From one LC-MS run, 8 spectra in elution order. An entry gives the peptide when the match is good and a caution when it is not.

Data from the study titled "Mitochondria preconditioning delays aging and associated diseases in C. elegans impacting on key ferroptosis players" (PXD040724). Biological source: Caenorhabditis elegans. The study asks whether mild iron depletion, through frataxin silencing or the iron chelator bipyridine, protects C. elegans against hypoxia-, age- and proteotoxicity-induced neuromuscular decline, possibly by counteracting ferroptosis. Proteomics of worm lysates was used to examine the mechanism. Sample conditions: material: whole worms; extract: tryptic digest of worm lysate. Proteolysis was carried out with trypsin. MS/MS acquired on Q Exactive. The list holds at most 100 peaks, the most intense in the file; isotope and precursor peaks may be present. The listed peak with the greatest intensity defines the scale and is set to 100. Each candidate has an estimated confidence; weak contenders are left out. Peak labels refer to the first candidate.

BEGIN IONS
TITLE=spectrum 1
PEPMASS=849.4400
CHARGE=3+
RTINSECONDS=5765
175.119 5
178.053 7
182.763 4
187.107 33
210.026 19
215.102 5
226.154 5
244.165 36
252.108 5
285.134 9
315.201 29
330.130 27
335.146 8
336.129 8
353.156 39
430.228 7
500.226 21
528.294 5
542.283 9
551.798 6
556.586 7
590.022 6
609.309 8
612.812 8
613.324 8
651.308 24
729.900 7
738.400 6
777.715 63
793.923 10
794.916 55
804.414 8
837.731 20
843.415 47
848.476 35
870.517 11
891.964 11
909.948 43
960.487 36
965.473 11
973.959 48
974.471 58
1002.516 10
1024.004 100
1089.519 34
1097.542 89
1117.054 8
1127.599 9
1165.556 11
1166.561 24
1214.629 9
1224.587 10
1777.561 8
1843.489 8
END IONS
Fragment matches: y2 at 244.17, y3 at 315.20, y4 at 430.23, y9 at 960.49, y10 at 1089.52, y11++ at 609.31, b2 at 215.10, b3 at 330.13, b6 at 651.31, y2-H2O at 226.15, b10-H2O++ at 542.28, a2 at 187.11
Top candidate: DVDLAHIHTVINKEGQMTIDAPK isolated at M+1
P(correct): 0.55
Other candidates: DVDLAHIHTVIN[Deamidated]KEGQMTIDAPK (confidence 0.45)
Either deamidation, or the instrument picked a heavier isotope.
Protein match: Stress-induced protein 1 (sip-1, Q20363)
Measured neutral mass: 2545.298 Da (M+1 peak)

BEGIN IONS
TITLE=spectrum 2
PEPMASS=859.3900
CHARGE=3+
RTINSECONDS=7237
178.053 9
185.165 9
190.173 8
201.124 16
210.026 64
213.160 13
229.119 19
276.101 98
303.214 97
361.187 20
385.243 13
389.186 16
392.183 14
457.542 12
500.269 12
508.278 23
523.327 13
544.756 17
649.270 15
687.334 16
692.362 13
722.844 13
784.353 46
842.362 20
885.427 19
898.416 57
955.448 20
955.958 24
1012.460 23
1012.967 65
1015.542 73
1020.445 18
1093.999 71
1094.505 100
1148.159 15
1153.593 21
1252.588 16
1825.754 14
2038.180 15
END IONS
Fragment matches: y2 at 303.21, y7 at 885.43, y10 at 1252.59, y13++ at 784.35, y15++ at 898.42, y17++ at 1012.46, y18++ at 1094.00, b3 at 276.10, b4 at 389.19, b6-H2O at 649.27, a4 at 361.19, int DI-CO at 201.12, int DI at 229.12, int IYD at 392.18, y17++ isotope at 1012.97, y18++ isotope at 1094.51
Top candidate: SGMIYDIIDNSNGFYHC[Carbamidomethyl]AVDKR isolated at M+1
P(correct): 0.70
Other candidates: SGMIYDIIDNSN[Deamidated]GFYHC[Carbamidomethyl]AVDKR (confidence 0.10)
Protein match: Probable phosphoserine aminotransferase (F26H9.5, P91856)
Measured neutral mass: 2575.148 Da (M+1 peak)

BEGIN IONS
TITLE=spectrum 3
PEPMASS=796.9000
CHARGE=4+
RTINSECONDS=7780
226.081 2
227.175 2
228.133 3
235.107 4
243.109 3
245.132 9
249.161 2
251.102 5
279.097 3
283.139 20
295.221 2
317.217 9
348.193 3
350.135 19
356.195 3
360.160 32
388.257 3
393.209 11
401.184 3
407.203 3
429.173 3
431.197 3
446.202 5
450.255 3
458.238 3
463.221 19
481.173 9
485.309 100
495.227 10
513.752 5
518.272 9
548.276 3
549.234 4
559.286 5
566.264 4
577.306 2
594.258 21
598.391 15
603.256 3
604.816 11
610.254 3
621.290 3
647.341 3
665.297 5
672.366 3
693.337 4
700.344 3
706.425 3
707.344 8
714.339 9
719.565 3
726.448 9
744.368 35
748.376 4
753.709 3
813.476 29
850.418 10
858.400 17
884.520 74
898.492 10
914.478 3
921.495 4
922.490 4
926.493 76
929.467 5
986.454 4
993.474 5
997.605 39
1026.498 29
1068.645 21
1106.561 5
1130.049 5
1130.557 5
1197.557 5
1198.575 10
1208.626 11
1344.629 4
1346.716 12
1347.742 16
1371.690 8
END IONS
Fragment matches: y4 at 518.27, y6 at 744.37, y7 at 858.40, y9 at 1026.50, y9++ at 513.75, y11 at 1197.56, y12 at 1344.63, y15++ at 850.42, b6 at 714.34, b7++ at 407.20, b8 at 926.49, b11 at 1208.63, b11++ at 604.82, b12 at 1371.69, a8 at 898.49, int PNA at 283.14, int AYI at 348.19, int LNQ at 356.20, int PNAY at 446.20, int PNAYI at 559.29, int PNAYIL at 672.37
Top candidate: AEELRDVIPNAYILNQFGNPANPEAHYK isolated at M+1
P(correct): 0.60
Other candidates: AEELRDVIPNAYILN[Deamidated]QFGNPANPEAHYK (confidence 0.20); AEELRDVIPNAYILNQ[Deamidated]FGNPANPEAHYK (confidence 0.05)
Either deamidation, or the instrument picked a heavier isotope.
Protein match: Bifunctional L-3-cyanoalanine synthase/cysteine synthase (cysl-2, O45679)
Measured neutral mass: 3183.571 Da (M+1 peak)

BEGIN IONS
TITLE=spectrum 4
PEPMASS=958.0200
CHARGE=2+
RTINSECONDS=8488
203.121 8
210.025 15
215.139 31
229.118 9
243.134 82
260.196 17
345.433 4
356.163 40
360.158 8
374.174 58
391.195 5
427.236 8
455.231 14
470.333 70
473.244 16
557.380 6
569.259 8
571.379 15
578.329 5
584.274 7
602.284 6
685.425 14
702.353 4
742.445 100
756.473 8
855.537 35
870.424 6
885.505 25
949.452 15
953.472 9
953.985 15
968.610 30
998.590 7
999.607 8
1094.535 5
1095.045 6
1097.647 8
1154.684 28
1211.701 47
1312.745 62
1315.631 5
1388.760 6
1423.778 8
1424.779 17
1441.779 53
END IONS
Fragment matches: y2 at 260.20, y4 at 470.33, y5 at 571.38, y6 at 685.43, y7 at 742.45, y8 at 855.54, y9 at 968.61, y10 at 1097.65, y11 at 1154.68, y12 at 1211.70, y13 at 1312.75, y14 at 1441.78, b2 at 243.13, b3 at 374.17, b4 at 473.24, b5 at 602.28, y14-H2O at 1423.78, y14-NH3 at 1424.78, b3-H2O at 356.16, b4-H2O at 455.23, b5-H2O at 584.27, a2 at 215.14, int VE at 229.12, int MVE at 360.16
Top candidate: ELMVETGGELIGNTPLLK isolated at M+1
P(correct): 0.99
Molecular formula: C84H144N20O28S
Intensity explained: 81%
Bonds covered: 14 of 17
Protein match: Bifunctional L-3-cyanoalanine synthase/cysteine synthase (cysl-2, O45679)
Measured neutral mass: 1914.025 Da (M+1 peak)
Order not fixed by the main ion series: E1-L2, P15-L16, L17-K18

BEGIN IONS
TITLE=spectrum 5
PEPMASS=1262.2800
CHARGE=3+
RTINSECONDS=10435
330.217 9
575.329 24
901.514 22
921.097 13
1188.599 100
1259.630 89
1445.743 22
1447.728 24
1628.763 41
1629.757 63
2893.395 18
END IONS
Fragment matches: y4 at 575.33, y7 at 901.51, y10 at 1188.60, y11 at 1259.63, y13 at 1445.74, y29++ at 1628.76
Top candidate: LLETAPC[Carbamidomethyl]ALYHSSFSPC[Carbamidomethyl]GSFLSVAGDDNVITIWR isolated at M+1
P(correct): 0.60
Measured neutral mass: 3783.818 Da (M+1 peak)

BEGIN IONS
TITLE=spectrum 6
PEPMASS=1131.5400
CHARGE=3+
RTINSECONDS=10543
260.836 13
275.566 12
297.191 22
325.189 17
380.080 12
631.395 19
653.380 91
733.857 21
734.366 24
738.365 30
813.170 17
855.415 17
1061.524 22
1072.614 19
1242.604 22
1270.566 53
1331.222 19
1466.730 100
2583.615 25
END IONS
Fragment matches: y6 at 738.37, y12++ at 733.86, y19++ at 1061.52, b11 at 1270.57, y12++ isotope at 734.37
Top candidate: VDDGKAYNPYFPGGIISMPQQLFDEGIEYK isolated at M+1
P(correct): 0.60
Measured neutral mass: 3391.598 Da (M+1 peak)

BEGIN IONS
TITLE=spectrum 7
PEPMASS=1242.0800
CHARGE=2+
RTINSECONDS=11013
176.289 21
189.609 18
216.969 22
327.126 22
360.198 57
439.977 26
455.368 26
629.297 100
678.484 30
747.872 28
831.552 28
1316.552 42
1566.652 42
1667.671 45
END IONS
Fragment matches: y3 at 360.20, y6 at 629.30, y11 at 1316.55, y13 at 1566.65, y14 at 1667.67
Top candidate: VLVEQFVTSYFDFYDGPDGQR isolated at M+1
P(correct): 0.85
Other candidates: VLVEQ[Deamidated]FVTSYFDFYDGPDGQR (confidence 0.05)
Either deamidation, or the instrument picked a heavier isotope.
Molecular formula: C115H160N26O36
Intensity explained: 56%
Bonds covered: 5 of 20
Protein match: Nuclear RNA export factor 1 (nxf-1, Q9XVS7)
Measured neutral mass: 2482.145 Da (M+1 peak)
Order not fixed by the main ion series: V1-V7, S9-Y10, F11-D15, G16-D18, G19-R21

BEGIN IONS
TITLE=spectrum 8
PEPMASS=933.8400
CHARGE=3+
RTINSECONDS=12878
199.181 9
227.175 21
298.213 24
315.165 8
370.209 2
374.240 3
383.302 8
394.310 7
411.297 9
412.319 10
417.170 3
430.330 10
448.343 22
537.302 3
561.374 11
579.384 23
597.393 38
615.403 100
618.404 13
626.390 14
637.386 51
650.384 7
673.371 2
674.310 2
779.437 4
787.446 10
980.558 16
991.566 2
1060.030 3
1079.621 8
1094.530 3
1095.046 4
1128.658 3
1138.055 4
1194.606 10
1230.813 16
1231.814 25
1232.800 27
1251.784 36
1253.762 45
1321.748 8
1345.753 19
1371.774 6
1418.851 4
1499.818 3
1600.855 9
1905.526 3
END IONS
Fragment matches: y3 at 374.24, y4 at 537.30, y5 at 650.38, y6 at 787.45, y12 at 1499.82, y13 at 1600.86, y19++ at 1138.06, y20++ at 1194.61, b2 at 227.18, b3 at 298.21, b4 at 411.30, a2 at 199.18, a4 at 383.30
Top candidate: LLAILSADNTWTELEDIIHLYNLK isolated at M+1
P(correct): 0.99
Molecular formula: C129H204N30O39
Intensity explained: 18%
Bonds covered: 10 of 23
Protein match: Serine/threonine-protein phosphatase 6 regulatory subunit (saps-1, B2D6K9)
Measured neutral mass: 2798.498 Da (M+1 peak)
Order not fixed by the main ion series: S6-W11, E13-I18, N22-K24